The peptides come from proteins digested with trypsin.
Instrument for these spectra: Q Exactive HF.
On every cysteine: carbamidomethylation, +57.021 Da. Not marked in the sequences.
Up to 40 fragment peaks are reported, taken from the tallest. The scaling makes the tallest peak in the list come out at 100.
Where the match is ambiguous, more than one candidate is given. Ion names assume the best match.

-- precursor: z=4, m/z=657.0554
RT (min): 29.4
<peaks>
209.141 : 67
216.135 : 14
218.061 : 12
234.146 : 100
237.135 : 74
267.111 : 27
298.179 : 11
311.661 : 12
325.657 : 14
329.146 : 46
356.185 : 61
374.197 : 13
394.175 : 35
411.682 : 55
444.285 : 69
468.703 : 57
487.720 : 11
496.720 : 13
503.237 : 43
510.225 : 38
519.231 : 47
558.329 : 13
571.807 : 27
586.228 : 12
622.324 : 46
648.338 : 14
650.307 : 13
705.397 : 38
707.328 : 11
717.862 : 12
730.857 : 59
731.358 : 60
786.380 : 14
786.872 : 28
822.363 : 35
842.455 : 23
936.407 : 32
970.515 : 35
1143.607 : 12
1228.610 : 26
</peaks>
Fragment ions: a2 = 209.141 | y2-H2O = 216.135 | internal GC = 218.061 | y2 = 234.146 | b2 = 237.135 | internal HE = 267.111 | internal PLS = 298.179 | b5(2+) = 325.657 | b3-H2O = 356.185 | b3 = 374.197 | b7(2+) = 411.682 | y4 = 444.285 | b8(2+) = 468.703 | b4 = 503.237 | b9-H2O(2+) = 510.225 | b9(2+) = 519.231 | y5 = 558.329 | y11(2+) = 571.807 | y12(2+) = 622.324 | b5 = 650.307 | y6 = 705.397 | b6 = 707.328 | y14(2+) = 730.857 | y14(2+) 13C = 731.358 | y15-NH3(2+) = 786.380 | b7 = 822.363 | y7 = 842.455 | b8 = 936.407 | y9 = 970.515
First choice: HVHEFGDNTQGCTTAGAHFNPLSK
Chance of being right: 99%
PTMs: only the fixed ones | Mass error: +3.8 ppm | Cleavages seen: 17 of 23 | Neutral mass: 2624.192 Da | Order not shown by the fragments: H1-V2, G11-C12, T14-A15, G16-A17, P21-L22, S23-K24